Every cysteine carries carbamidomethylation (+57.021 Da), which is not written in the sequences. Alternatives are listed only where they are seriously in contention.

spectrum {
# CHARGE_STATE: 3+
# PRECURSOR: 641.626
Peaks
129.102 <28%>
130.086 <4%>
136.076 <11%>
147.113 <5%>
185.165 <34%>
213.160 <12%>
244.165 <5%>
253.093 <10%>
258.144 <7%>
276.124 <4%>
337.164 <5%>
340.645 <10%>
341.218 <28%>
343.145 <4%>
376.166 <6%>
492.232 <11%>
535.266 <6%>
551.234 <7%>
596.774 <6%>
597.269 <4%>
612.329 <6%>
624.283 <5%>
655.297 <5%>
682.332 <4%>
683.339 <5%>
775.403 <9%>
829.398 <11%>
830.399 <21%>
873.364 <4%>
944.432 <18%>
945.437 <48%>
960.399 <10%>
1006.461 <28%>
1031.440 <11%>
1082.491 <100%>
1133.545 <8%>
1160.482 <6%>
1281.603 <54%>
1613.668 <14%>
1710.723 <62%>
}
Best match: LVPMNAHEASSMYSEEK [0.99]
PTMs: none
Calculated monoisotopic mass: 1921.8550 Da
Share of listed intensity explained: 36%
Observed mass: 1921.856 Da
Residues the ladder does not order: L1-V2, M4-H7, S11-M12, S14-E16
Assigned peaks:
129.102,y1-H2O
130.086,y1-NH3
136.076,imm(Y)
147.113,y1
185.165,a2
213.160,b2
258.144,y2-H2O
343.145,PMN internal
492.232,y4
655.297,y5
873.364,y7
960.399,y8
1031.440,y9
1160.482,y10
1613.668,y14
1710.723,y15

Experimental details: Species in the dataset: Spodoptera frugiperda and Trichoplusia ni. Recorded for this sample: strain: High Five; material: cells; extract: tryptic peptides, high pH reversed-phase prefractionated; method: MaxQuant Andromeda peak list, HCD FTMS. Proteins were subjected to digestion with trypsin. Processing: isotope clusters collapsed and converted to charge 1; other peaks left as measured.